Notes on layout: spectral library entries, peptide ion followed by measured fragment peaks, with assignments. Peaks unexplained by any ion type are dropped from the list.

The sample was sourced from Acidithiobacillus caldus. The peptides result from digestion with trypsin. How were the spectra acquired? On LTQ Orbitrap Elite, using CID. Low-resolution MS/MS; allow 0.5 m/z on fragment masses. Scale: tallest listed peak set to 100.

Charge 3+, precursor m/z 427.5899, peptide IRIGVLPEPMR
[175.26, 4] y1,
[315.23, 100] y5++,
[326.87, 32] b6++,
[371.72, 5] y6++,
[375.39, 5] b7++,
[403.30, 10] y3,
[404.34, 2] y3 isotope,
[439.82, 6] b8++,
[505.83, 32] y9++,
[539.38, 11] b5,
[629.39, 23] y5,
[630.53, 4] y5 isotope,
[652.56, 38] b6,
[653.52, 8] b6 isotope
Confidence: confident

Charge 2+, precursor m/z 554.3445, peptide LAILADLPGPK
[185.13, 7] b2,
[227.10, 4] y2-NH3,
[298.16, 34] b3,
[383.25, 13] a4,
[398.22, 17] y4,
[411.25, 20] b4,
[454.29, 8] a5,
[462.24, 50] y9++,
[482.29, 23] b5,
[483.19, 3] b5 isotope,
[511.28, 10] y5,
[545.28, 9] precursor-H2O++,
[597.35, 7] b6,
[626.32, 54] y6,
[627.29, 2] y6 isotope,
[692.30, 3] b7-H2O,
[697.36, 100] y7,
[698.28, 6] y7 isotope,
[710.39, 12] b7,
[711.50, 5] b7 isotope,
[810.44, 59] y8,
[811.51, 4] y8 isotope,
[923.54, 21] y9,
[924.43, 1] y9 isotope,
[994.49, 2] y10
Confidence: confident

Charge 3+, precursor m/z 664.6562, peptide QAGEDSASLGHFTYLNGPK
[368.21, 6] b4-H2O,
[483.20, 15] b5-H2O,
[518.41, 35] b11-H2O++,
[538.81, 15] y9++,
[567.42, 36] y10++,
[570.24, 5] b6-H2O,
[571.25, 10] b6-NH3,
[588.26, 8] b6,
[624.08, 21] y11++,
[691.36, 6] y6,
[703.00, 29] y13++,
[746.48, 56] y14++ or b8,
[792.37, 31] y7,
[793.38, 10] y7 isotope,
[804.07, 100] y15++,
[868.56, 8] y16++,
[897.00, 48] y17++,
[916.47, 25] b10,
[917.48, 10] b10 isotope,
[932.61, 8] y18++,
[939.45, 21] y8,
[940.53, 14] y8 isotope
Confidence: confident